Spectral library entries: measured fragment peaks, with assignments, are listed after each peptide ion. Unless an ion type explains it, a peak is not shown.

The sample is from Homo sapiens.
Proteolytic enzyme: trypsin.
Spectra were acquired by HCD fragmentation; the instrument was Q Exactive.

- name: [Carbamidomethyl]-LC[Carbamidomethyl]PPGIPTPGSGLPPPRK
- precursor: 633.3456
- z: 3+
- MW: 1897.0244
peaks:
#1 133.04 | 12 = immonium C(cam)
#2 143.12 | 100 = a1+
#3 155.08 | 13 = internal PG
#4 171.11 | 9 = b1+
#5 199.11 | 6 = internal PT
#6 249.16 | 5 = y4++
#7 252.13 | 17 = internal PPG
#8 268.16 | 8 = internal PGI
#9 297.69 | 27 = y5++
#10 299.13 | 5 = internal PGSG
#11 303.15 | 29 = a2+
#12 331.14 | 26 = b2+
#13 365.22 | 69 = internal PPGI
#14 400.26 | 4 = y3+
#15 412.22 | 11 = internal PGSGL
#16 497.32 | 15 = y4+
#17 503.29 | 17 = y10++
#18 523.30 | 3 = y16+++
#19 525.24 | 5 = b4+
#20 545.31 | 10 = y11-NH3++
#21 563.32 | 19 = internal PPGIPT
#22 577.34 | 6 = y5-NH3+
#23 593.33 | 3 = y12-H2O++
#24 594.37 | 95 = y5+
#25 602.35 | 7 = y12++
#26 695.35 | 7 = b6+
#27 707.45 | 4 = y6+
#28 726.92 | 3 = y15-H2O++
#29 735.92 | 13 = y15++
#30 764.48 | 5 = y7+
#31 775.44 | 6 = y16-H2O++
#32 784.45 | 88 = y16++
#33 833.49 | 3 = y8-H2O+
#34 851.51 | 4 = y8+
#35 893.44 | 3 = b8+
#36 908.52 | 8 = y9+
#37 1005.58 | 22 = y10+
#38 1106.62 | 3 = y11+
#39 1186.66 | 3 = y12-NH3+
#40 1203.68 | 47 = y12+
#41 1470.83 | 3 = y15+
//
Confidence: fairly confident